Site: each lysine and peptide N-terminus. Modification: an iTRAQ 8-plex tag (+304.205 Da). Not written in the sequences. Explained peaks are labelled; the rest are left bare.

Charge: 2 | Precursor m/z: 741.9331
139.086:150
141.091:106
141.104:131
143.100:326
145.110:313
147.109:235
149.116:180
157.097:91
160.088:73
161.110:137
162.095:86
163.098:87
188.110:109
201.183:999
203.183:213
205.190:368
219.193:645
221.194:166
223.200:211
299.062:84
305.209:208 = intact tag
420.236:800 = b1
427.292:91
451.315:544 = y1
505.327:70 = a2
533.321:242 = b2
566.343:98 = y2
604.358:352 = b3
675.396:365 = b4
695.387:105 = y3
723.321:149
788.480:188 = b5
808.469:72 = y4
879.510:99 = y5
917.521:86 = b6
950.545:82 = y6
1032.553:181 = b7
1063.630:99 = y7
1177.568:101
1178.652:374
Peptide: DLAALEDK
Chance of being right: 50%
Not ruled out: DLAAIEDK, 50%

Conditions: Material from Acanthochromis polyacanthus was analysed. Sample conditions: material: whole brain; time: juvenile, 5 weeks old; extract: protein, tryptic peptides, SCX fractionated; mixed channels: control and elevated CO2 (short-term, long-term, inter-generational) for sensitive and tolerant parental phenotypes. The protease here was trypsin. Recorded on Q Exactive HF.